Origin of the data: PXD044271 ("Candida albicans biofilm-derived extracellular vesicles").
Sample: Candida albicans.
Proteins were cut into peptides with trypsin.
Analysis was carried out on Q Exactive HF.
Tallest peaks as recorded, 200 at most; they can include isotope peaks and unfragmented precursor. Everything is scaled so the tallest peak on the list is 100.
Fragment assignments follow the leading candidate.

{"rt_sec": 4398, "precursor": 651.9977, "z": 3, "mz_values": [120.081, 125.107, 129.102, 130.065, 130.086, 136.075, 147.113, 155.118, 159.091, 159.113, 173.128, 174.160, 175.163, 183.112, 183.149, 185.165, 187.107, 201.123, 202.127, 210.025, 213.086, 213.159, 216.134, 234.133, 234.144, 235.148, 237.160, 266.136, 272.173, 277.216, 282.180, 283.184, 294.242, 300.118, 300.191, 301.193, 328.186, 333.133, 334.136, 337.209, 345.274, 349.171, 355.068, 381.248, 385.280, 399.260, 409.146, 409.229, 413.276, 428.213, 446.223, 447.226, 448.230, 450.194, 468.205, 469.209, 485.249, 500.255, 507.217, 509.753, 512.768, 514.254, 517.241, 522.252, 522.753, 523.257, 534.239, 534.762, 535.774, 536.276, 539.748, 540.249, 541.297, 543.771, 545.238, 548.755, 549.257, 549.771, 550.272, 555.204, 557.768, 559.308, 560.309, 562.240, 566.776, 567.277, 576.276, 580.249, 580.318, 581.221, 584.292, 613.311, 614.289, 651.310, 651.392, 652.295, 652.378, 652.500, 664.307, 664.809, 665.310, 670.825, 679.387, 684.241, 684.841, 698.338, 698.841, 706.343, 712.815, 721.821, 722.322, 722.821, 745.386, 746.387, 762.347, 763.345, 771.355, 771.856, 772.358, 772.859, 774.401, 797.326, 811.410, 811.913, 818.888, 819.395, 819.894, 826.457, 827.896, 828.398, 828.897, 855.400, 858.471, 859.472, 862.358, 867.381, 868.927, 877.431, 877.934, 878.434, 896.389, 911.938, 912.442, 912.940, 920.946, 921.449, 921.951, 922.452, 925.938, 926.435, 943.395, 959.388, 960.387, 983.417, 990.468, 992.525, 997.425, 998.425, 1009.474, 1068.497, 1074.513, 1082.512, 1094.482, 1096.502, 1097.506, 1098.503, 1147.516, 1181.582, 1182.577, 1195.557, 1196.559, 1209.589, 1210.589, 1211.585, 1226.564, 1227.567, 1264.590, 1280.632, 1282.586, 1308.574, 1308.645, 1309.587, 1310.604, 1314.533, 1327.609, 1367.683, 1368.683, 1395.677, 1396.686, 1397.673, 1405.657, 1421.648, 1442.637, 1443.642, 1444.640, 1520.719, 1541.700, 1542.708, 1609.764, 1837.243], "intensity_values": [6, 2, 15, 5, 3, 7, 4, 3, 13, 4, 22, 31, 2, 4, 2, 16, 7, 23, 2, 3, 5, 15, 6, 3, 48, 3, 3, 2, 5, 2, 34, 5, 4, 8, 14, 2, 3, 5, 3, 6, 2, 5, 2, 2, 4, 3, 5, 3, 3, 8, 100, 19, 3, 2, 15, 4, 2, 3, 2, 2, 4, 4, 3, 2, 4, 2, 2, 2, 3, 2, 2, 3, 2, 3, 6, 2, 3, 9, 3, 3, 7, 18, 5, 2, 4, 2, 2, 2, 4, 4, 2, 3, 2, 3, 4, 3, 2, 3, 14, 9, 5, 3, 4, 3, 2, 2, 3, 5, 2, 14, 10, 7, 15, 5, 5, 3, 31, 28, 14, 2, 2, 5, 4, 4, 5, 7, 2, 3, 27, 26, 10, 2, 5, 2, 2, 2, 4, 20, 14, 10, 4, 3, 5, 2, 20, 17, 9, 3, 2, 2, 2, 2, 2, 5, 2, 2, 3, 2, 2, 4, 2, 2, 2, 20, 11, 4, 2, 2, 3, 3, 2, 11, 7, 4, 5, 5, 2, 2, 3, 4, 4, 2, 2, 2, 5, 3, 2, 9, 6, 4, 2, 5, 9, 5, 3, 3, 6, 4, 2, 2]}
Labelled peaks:
y1 +K	147.11
y2 +S	234.14
y3 +D	349.17
y4 +P	446.22
y5 +I	559.31
y6 +W	745.39
y7 +L	858.47
y9 +SD[Cation:Na]	1082.51
y11 +GS	1226.56
y12 +T	1327.61
y12(2+)	664.31
y13 +D	1442.64
y13(2+)	721.82
y14 +V	1541.70
y14(2+)	771.36
y15(2+) +I	827.90
y16(2+) +V	877.43
y17(2+) +S	920.95
b2 +LS	201.12
b3 +V	300.19
b4 +I	413.28
b11	1096.50
b12 +L	1209.59
b13 +W	1395.68
y1-H2O	129.10
y1-NH3	130.09
y2-H2O	216.13
y4-H2O	428.21
y5-H2O	541.30
y13-H2O(2+)	712.82
y14-H2O(2+)	762.35
y15-H2O(2+)	818.89
y16-NH3(2+)	868.93
y17-H2O(2+)	911.94
y17-NH3(2+)	912.44
b2-H2O	183.11
b3-H2O	282.18
a2	173.13
a4	385.28
a13	1367.68
int(SV-CO)	159.11
int(VI-CO)	185.17
int(SV)	187.11
int(PD)	213.09
int(VI)	213.16
int(PDS)	300.12
int(IVD)	328.19
int(SVIV)	399.26
W immonium	159.09
b2 isotope	202.13
y2 isotope	235.15
b3-H2O isotope	283.18
b3 isotope	301.19
y4 isotope	447.23
y4 2nd isotope	448.23
y5 isotope	560.31
y12(2+) isotope	664.81
y12(2+) 2nd isotope	665.31
y13(2+) isotope	722.32
y13(2+) 2nd isotope	722.82
y6 isotope	746.39
y14(2+) isotope	771.86
y14(2+) 2nd isotope	772.36
y14(2+) 3rd isotope	772.86
y15-H2O(2+) isotope	819.40
y15-H2O(2+) 2nd isotope	819.89
y15(2+) isotope	828.40
y15(2+) 2nd isotope	828.90
y7 isotope	859.47
y16(2+) isotope	877.93
y16(2+) 2nd isotope	878.43
y17-NH3(2+) isotope	912.94
y17(2+) isotope	921.45
y17(2+) 2nd isotope	921.95
y17(2+) 3rd isotope	922.45
b11 isotope	1097.51
b11 2nd isotope	1098.50
b12 isotope	1210.59
b12 2nd isotope	1211.59
y11 isotope	1227.57
a13 isotope	1368.68
b13 isotope	1396.69
y13 isotope	1443.64
y13 2nd isotope	1444.64
y14 isotope	1542.71
Candidate: LSVIVDTGSSDLWIPDSK and a sodium ion in place of a proton (+21.982 Da), position not fixed by the fragments (prob. 90%)